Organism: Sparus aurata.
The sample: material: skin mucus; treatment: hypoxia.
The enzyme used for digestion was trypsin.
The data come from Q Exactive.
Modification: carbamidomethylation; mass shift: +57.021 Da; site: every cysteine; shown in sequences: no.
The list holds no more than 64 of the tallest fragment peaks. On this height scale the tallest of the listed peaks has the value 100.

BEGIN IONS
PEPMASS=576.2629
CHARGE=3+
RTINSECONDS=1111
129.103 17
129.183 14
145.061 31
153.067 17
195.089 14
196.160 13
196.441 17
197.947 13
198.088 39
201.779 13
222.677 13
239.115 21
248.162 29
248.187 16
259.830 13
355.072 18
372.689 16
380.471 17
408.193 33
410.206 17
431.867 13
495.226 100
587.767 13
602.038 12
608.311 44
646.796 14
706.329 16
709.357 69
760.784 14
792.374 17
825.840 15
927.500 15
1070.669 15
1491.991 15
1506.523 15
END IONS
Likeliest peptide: GSATTHM[+15.9949]STQTISCTK
Conf.: 90%
Mods: oxidation on M7
Matched intensity: 52%
Backbone bonds with an ion: 6 of 15
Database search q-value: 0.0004
Protein: Fibrinogen alpha chain (fga, A0A671UFZ0)
Position in protein: 364-379
Organism: Sparus aurata
Neutral mass: 1725.767 Da
Specificity: one end was not made by the enzyme
Annotated peaks: y2 (248.162); y3 (408.193); y4 (495.226); y5 (608.311); y6 (709.357); b2 (145.061); y1-H2O (129.103); y7-H2O^2 (410.206); b3-H2O (198.088); int. TH (239.115)